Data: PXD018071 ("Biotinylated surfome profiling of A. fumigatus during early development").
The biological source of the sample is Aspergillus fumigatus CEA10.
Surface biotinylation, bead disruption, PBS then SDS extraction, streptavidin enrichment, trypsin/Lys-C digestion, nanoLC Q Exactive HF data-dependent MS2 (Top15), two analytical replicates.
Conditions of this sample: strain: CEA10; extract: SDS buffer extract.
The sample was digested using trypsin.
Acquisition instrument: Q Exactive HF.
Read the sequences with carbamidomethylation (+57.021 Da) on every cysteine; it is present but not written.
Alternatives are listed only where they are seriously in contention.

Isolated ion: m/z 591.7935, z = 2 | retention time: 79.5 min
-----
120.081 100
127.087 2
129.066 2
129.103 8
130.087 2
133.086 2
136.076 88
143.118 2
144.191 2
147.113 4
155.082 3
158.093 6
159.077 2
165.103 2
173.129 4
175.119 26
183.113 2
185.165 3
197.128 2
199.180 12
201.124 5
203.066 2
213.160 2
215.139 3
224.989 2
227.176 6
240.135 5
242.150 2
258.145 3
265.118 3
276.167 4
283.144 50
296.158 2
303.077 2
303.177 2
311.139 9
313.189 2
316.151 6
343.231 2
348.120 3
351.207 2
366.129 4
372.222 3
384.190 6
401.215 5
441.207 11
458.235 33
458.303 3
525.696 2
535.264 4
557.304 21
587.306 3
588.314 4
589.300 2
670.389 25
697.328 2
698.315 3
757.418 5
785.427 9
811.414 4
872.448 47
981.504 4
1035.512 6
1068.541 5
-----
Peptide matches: {"FYSDLVGPER": "99%"}
Error: +0.6 ppm
Bonds covered: 7 of 9
Source protein: Mitochondrial phosphate carrier protein (KXV57_002609, A0A9P8NLC4)
Species: Aspergillus fumigatus
Measured neutral mass: 1181.572 Da
Labelled peaks:
m/z 175.12: y_1 +R
m/z 401.22: y_3 +PE
m/z 458.24: y_4 +G
m/z 557.30: y_5 +V
m/z 670.39: y_6 +L
m/z 872.45: y_8 +SD
m/z 1035.51: y_9 +Y
m/z 311.14: b_2 +FY
m/z 158.09: y_1-NH3
m/z 384.19: y_3-NH3
m/z 441.21: y_4-NH3
m/z 283.14: a_2
m/z 127.09: internal-GP-CO
m/z 155.08: internal-GP
m/z 185.17: internal-LV-CO
m/z 203.07: internal-SD
m/z 213.16: internal-LV
m/z 316.15: internal-SDL
m/z 348.12: internal-YSD-H2O
m/z 366.13: internal-YSD
m/z 120.08: immonium F
m/z 136.08: immonium Y